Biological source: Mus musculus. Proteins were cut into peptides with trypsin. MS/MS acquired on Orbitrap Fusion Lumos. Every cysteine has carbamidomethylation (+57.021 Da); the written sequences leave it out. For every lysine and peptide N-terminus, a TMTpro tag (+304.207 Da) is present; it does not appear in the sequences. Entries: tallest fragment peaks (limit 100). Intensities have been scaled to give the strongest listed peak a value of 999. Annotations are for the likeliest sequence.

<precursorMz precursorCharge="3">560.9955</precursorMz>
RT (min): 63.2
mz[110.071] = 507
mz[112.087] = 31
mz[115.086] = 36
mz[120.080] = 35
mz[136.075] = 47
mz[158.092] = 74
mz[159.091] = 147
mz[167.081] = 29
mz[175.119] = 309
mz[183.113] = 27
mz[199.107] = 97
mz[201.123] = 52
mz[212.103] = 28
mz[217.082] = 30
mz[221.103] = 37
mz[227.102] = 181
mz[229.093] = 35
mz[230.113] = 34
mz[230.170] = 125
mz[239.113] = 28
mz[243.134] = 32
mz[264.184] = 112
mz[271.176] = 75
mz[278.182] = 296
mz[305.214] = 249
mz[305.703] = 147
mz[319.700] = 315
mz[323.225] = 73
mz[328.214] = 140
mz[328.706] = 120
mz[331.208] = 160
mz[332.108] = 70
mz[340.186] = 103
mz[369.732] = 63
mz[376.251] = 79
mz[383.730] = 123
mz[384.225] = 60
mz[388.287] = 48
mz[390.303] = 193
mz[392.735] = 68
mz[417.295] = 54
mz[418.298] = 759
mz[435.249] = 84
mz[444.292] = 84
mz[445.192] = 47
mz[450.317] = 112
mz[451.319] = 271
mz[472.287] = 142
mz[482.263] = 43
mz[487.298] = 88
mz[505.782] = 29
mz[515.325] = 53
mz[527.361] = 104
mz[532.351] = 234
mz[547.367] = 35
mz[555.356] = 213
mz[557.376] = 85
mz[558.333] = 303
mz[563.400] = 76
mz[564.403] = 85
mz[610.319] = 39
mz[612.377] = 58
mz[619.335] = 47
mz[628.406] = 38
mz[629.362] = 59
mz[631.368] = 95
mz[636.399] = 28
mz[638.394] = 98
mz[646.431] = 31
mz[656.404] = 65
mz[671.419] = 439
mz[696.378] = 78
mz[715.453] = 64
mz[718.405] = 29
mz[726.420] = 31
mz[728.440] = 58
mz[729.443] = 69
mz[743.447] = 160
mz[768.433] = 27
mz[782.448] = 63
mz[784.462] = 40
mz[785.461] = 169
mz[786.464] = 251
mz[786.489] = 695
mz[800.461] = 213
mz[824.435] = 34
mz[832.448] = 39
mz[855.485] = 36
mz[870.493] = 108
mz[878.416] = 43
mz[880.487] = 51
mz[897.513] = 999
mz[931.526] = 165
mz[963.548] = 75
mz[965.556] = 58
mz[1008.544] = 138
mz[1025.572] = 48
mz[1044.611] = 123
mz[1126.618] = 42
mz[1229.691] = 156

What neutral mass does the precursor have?
The value is 1679.965 Da, the product of (m/z − 1.00728) and 3.

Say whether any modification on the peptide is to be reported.
No, there is none to report.

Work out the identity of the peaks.
imm(H) (110.071), imm(R-NH3) (112.087), y1-NH3 (158.092), y1 (175.119), internal PE-CO (199.107), internal TQ-H2O (212.103), internal HT-H2O (221.103), internal PE (227.102), internal TQ (230.113), internal HT (239.113), internal EL (243.134), y2-NH3 (271.176), b2^2 (278.182), cleaved tag (305.214), b3-H2O^2 (319.700), b3^2 (328.706), internal PEL (340.186), b4-H2O^2 (383.730), b4-NH3^2 (384.225), a1 (390.303), b4^2 (392.735), b1 (418.298), internal PELAA (482.263), y4 (487.298), b6^2 (505.782), a2 (527.361), b2 (555.356), y5 (558.333), internal PELAAQ (610.319), a3 (628.406), b3-H2O (638.394), b3 (656.404), y6 (671.419), y7-H2O (782.448), b4 (784.462), y7 (800.461), y8-NH3 (880.487), y8 (897.513), y9-NH3 (1008.544), y9 (1025.572), y10 (1126.618)

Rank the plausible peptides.
#1 LHTQPELAAQLR (0.99)

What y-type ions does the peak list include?
y1, y4, y5, y6, y7, y8, y9 and y10.

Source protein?
Villin-like protein (Vill, Q91YD6), residues 373 to 384.

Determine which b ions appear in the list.
b1, b2, b3, b4 and b6.

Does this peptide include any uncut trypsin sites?
None were missed.